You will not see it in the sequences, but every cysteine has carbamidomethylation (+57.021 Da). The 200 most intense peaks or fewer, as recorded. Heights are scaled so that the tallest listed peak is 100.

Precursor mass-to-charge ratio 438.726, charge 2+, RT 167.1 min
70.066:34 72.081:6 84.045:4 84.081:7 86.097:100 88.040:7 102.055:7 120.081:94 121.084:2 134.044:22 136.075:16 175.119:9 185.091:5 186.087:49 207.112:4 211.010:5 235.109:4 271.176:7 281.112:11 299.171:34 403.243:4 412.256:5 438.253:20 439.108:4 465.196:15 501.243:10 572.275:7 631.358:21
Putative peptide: ANIIPSFD - firm, 99%
Modified residues: none
Molecular formula: C40H61N9O13
Intensity explained: 77%
Backbone bonds with an ion: 5 of 7
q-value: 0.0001
Source protein: Ribosome maturation factor RimP (rimP, Q88DV5)
Location: 151-158
Observed mass: 875.437 Da
Residues whose order the peaks leave open: A1-N2, P5-S6
Peak annotations: 86.097 -> immonium L/I | 120.081 -> immonium F | 186.087 -> b2 | 299.171 -> b3 | 70.066 -> immonium P | 134.044 -> y1 | 465.196 -> y4 | 281.112 -> y2 | 271.176 -> a3 | 88.040 -> immonium D | 185.091 -> internal PS | 412.256 -> b4 | 235.109 -> internal SF | 207.112 -> internal SF-CO | 121.084 -> immonium F M+1

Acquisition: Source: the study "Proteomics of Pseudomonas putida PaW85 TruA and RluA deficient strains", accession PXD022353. Sample: Pseudomonas putida KT2440. The sample: strain: PaW85 (KT2440 isogenic); material: whole cells; genotype: rluA deletion; medium: M9 glucose + casamino acids; time: mid-log phase. Digestion protease: trypsin. Instrument | LTQ Orbitrap XL.